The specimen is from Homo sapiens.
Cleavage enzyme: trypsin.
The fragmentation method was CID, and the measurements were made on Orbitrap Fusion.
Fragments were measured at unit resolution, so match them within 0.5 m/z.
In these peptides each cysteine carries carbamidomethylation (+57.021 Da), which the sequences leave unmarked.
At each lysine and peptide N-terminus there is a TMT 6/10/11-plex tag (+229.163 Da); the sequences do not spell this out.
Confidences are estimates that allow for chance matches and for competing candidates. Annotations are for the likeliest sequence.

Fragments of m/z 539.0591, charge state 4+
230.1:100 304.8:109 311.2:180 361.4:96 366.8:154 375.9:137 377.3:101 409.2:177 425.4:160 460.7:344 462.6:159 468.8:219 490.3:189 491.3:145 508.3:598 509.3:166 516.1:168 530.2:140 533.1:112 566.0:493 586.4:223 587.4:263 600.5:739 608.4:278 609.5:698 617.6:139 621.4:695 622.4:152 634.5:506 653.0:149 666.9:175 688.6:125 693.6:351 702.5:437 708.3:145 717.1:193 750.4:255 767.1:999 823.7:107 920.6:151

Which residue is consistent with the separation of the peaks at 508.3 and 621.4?
The residue mass of leucine or isoleucine (L/I) is 113.1, which matches the gap of 113.1.

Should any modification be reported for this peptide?
No, none to report.

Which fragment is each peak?
304.8 (b3^2+), 311.2 (y5^2+), 361.4 (b4^2+), 375.9 (y6^2+), 409.2 (y3), 425.4 (b5^2+), 460.7 (b6^2+), 468.8 (y7^2+), 490.3 (y4-H2O), 508.3 (y4), 516.1 (y13^3+), 566.0 (b8^2+), 600.5 (b9-H2O^2+), 608.4 (b3 or y10-H2O^2+), 609.5 (b9^2+), 617.6 (y10^2+), 621.4 (y5), 622.4 (y5 13C), 634.5 (b14^3+), 653.0 (y11^2+), 693.6 (b10-H2O^2+), 702.5 (b10^2+), 717.1 (y12^2+), 750.4 (y6), 767.1 (b11^2+), 823.7 (b12^2+), 920.6 (b6)

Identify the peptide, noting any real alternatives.
LQHIQAPLSWELVRPH (confident, 99%)

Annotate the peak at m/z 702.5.
At m/z 702.5 the ion is b10^2+, which denotes the first 10 residues (LQHIQAPLSW), charge 2+.